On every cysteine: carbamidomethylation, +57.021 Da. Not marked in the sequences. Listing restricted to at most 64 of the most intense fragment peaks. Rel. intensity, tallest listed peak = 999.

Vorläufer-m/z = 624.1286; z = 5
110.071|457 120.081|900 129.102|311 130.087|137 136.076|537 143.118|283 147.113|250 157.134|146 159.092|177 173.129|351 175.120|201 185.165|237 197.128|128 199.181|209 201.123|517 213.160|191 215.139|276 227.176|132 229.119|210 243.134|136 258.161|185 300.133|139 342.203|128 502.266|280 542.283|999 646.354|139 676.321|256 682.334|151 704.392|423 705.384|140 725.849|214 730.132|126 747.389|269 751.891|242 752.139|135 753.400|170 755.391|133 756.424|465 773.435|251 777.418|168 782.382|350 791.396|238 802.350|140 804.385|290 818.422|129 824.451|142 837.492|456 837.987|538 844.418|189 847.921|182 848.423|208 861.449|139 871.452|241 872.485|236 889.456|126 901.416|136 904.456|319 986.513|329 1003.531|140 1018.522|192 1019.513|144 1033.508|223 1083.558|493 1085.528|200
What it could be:
  ISNADERLEAVHEVLMLLPPAHYETLR: fairly confident, 90%
Modifications: none
Molecular formula: C138H222N38O42S
Calculated monoisotopic mass: 3115.6125 Da
Error: -1.9 ppm
Share of listed intensity explained: 32%
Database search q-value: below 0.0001
Measured neutral mass: 3115.607 Da
Ions assigned:
542.283	y9^2+
136.076	imm Y
201.123	b2
1083.558	y9
110.071	imm H
173.129	a2
782.382	b14^2+
986.513	y8
904.456	b16^2+
871.452	y7-H2O
175.120	y1
646.354	y11-H2O^2+
818.422	y6
342.203	int(EVL)
889.456	y7

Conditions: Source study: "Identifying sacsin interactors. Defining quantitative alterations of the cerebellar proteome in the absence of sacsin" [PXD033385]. Species listed for the study: Homo sapiens and Mus musculus. The enzyme used for digestion was trypsin. For these spectra the fragmentation method was HCD.